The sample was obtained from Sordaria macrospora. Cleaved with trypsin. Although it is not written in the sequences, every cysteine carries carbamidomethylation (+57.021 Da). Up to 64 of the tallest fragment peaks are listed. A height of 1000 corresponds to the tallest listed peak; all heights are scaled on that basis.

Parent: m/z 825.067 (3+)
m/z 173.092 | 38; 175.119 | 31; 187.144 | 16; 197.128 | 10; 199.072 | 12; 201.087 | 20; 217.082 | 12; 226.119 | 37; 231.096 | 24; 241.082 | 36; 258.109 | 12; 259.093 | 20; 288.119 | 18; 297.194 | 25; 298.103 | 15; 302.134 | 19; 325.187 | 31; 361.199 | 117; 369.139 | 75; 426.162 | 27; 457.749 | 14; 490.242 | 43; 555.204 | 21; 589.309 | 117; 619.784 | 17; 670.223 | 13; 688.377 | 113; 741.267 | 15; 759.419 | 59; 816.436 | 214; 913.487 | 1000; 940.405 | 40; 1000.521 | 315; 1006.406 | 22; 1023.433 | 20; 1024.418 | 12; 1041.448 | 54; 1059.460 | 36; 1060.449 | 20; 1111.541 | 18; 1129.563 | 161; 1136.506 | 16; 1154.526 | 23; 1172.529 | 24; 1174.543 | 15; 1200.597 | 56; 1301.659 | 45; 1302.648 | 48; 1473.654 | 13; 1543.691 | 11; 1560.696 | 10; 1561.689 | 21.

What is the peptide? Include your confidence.
EEQGEDAKATITAESPGAVVEWR
Estimated confidence: secure, 99%

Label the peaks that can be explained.
913.49 -> y8+ | 1000.52 -> y9+ | 816.44 -> y7+ | 1129.56 -> y10+ | 589.31 -> y4+ | 361.20 -> y2+ | 688.38 -> y5+ | 369.14 -> b3-H2O+ | 759.42 -> y6+ | 1200.60 -> y11+ | 1041.45 -> b10-H2O+ | 1301.66 -> y12+ | 490.24 -> y3+ | 940.41 -> b9-H2O+ | 173.09 -> internal AT | 226.12 -> internal PGA | 241.08 -> b2-H2O+ | 1059.46 -> b10+ | 175.12 -> y1+ | 325.19 -> internal PGAV | 426.16 -> b4-H2O+ | 231.10 -> a2+ | 1154.53 -> b11-H2O+ | 555.20 -> b5-H2O+ | 201.09 -> internal AE | 259.09 -> b2+ | 302.13 -> internal TAE | 288.12 -> internal AES | 741.27 -> b7-H2O+ | 217.08 -> internal ES | 199.07 -> internal ES-H2O | 258.11 -> internal EQ | 1560.70 -> b15+

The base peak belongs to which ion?
m/z 913.487 represents y8+, namely the last 8 residues (PGAVVEWR), charge 1+.